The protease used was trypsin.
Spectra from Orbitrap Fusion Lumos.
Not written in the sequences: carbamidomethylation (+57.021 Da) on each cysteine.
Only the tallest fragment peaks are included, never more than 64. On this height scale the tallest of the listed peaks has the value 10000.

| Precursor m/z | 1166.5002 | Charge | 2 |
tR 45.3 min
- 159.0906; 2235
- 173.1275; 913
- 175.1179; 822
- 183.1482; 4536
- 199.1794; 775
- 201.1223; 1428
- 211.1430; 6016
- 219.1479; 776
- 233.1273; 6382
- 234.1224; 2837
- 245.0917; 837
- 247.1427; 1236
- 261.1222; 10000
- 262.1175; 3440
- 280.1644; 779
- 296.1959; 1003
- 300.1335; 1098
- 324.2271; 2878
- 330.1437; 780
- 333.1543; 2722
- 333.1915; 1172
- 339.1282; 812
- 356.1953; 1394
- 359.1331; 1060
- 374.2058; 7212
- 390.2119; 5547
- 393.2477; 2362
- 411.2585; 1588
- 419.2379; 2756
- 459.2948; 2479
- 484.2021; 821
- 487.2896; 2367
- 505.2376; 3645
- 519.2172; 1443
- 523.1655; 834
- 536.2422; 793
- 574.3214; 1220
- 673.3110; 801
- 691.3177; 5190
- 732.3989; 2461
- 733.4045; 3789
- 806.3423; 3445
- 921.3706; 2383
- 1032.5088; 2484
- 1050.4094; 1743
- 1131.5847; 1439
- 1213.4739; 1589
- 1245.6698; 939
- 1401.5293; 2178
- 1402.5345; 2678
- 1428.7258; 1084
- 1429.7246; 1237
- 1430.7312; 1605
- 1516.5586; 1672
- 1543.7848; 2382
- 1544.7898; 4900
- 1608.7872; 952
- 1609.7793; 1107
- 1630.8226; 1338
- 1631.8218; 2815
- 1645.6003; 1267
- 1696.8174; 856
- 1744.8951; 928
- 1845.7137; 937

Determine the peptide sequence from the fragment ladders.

The neutral mass of the precursor (m/z 1166.5002, 2+) is 2330.986 Da.

With water plus a proton (19.018) as the starting point, the y ladder from the C-terminus reads:
y2 333.1915: +314.1737 = a gap, perhaps K + W
y3 390.2119: +57.0204 = G
y4 505.2376: +115.0257 = D
y5 691.3177: +186.0801 = W
y6 806.3423: +115.0246 = D
y7 921.3706: +115.0283 = D
y8 1050.4094: +129.0388 = E
y9 1213.4739: +163.0645 = Y
y11 1401.5293: +188.0554 = a gap, perhaps G + M
y12 1516.5586: +115.0293 = D
y13 1645.6003: +129.0417 = E
y15 1845.7137: +200.1134 = a gap, perhaps L/I + S, or T + V
Whole peptide (MH+) minus the last y ion: 486.28 = residues not identified by this step

Here is the b series, read from the N-terminus and starting from a proton (1.007):
b2 261.1222: +260.1149 = a gap, perhaps L/I + M(+15.99), or P + Y
b3 374.2058: +113.0836 = L/I
b4 487.2896: +113.0838 = L/I
b5 574.3214: +87.0318 = S

Joining the ladders at b 574.3214 and y 1645.6003: 113.08 = L/I

So far the sequence reads [gap 260.1149]LLSLED[gap 188.0554]YEDDWDG[gap 314.1737], with masses in place of the unread parts. Mass does not tell L from I, so L stands for either.

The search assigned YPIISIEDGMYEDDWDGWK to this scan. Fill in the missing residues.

- YP: calculated 260.116, observed 260.1149
- GM: calculated 188.062, observed 188.0554
- WK: calculated 314.174, observed 314.1737
Total: 2331.004 Da calculated, 2330.986 Da from the precursor.

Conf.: 0.99
Fragment assignments:
* 333.1915 = y(2)
* 390.2119 = y(3)
* 505.2376 = y(4)
* 691.3177 = y(5)
* 806.3423 = y(6)
* 921.3706 = y(7)
* 1050.4094 = y(8)
* 1213.4739 = y(9)
* 1401.5293 = y(11)
* 1516.5586 = y(12)
* 1645.6003 = y(13)
* 1845.7137 = y(15)
* 261.1222 = b(2)
* 374.2058 = b(3)
* 487.2896 = b(4)
* 574.3214 = b(5)
* 673.3110 = y(5)-H2O
* 356.1953 = b(3)-H2O
* 233.1273 = a(2)
* 459.2948 = a(4)
* 173.1275 = int. IS-CO
* 183.1482 = int. PI-CO
* 201.1223 = int. IS
* 211.1430 = int. PI
* 324.2271 = int. PII
* 359.1331 = int. WDG
* 411.2585 = int. PIIS
* 523.1655 = int. YEDD
* 159.0906 = Imm-W
* 1402.5345 = y(11) isotope